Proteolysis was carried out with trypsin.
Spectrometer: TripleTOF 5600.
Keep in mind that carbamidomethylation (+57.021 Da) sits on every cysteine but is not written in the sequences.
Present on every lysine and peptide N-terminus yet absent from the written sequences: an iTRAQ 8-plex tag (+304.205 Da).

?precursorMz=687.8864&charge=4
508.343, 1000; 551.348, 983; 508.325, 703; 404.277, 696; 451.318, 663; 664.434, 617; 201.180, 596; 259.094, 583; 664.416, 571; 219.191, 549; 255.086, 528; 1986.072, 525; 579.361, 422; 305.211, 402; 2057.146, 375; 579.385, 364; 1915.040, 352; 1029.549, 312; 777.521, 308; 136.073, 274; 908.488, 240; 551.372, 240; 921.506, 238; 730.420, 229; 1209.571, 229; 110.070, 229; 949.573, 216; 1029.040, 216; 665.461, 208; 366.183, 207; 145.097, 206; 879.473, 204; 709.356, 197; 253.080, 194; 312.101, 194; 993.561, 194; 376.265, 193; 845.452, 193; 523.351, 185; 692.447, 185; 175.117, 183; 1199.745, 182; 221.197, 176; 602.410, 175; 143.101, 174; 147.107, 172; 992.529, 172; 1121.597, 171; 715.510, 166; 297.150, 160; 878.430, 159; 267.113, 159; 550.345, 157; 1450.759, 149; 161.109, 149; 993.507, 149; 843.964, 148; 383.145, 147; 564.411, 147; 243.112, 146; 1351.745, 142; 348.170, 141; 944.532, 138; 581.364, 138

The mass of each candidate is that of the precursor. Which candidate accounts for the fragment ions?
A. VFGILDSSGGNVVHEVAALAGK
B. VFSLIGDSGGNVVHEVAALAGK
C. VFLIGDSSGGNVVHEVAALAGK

C fits best.

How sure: 0.99
Fragment ions: y2 (508.343); b2 (551.348); b1 (404.277); y1 (451.318); b3 (664.434); b17 (1986.072); y3 (579.385); b16 (1915.040); b18 2+ M+1 (1029.549); b4 (777.521); b15 2+ (908.488); imm. H (110.070); b6 (949.573); b18 2+ (1029.040); a2 (523.351); b12 (1450.759); b14 2+ (843.964)